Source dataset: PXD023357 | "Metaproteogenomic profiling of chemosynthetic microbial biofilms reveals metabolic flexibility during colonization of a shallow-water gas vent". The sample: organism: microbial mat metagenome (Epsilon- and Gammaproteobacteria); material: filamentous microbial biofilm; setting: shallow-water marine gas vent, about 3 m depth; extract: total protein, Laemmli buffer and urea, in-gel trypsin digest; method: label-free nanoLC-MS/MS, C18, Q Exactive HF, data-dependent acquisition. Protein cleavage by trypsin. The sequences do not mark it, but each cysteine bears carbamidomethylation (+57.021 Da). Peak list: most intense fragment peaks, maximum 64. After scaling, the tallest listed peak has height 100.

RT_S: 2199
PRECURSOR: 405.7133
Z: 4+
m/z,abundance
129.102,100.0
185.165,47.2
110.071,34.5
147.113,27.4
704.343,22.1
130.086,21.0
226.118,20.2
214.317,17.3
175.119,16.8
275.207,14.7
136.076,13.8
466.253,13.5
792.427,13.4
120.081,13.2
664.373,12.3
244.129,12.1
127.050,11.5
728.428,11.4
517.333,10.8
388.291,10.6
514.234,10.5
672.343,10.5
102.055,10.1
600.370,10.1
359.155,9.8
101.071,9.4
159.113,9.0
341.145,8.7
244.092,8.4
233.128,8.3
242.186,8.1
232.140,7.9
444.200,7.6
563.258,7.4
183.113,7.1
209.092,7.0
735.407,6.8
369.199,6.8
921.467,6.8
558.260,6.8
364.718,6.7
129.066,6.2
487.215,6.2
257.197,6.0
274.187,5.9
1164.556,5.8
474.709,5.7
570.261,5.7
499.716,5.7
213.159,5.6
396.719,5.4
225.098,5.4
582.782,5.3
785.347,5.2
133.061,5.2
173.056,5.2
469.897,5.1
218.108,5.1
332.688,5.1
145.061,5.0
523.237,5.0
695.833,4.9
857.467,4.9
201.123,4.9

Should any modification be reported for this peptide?
Yes. Present: oxidation on M10.

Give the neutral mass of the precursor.
It is 1618.824 Da, since (m/z − 1.00728) × 4 gives that value.

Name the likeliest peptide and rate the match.
- VIDKDQEGAM(+15.99)ELKK (0.99)

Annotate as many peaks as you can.
y1-H2O	129.102
a2	185.165
y1	147.113
y12^2	704.343
y1-NH3	130.086
y2	275.207
y7	792.427
y5	664.373
y7-CH4SO	728.428
y4	517.333
y3	388.291
y12-CH4SO^2	672.343
immonium E	102.055
y5-CH4SO	600.370
int DKD	359.155
immonium Q	101.071
y6	735.407
y8	921.467
y7-CH4SO^2	364.718
int DKDQ	487.215
y2-H2O	257.197
y10	1164.556
b2	213.159
y7^2	396.719
y10^2	582.782
y12^3	469.897
y5^2	332.688
y12-NH3^2	695.833
y8-CH4SO	857.467

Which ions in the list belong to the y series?
y1, y2, y3, y4, y5, y6, y7, y8, y10 and y12.

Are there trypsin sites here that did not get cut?
2; cleavage was missed after K4 and K13.

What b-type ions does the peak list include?
b2.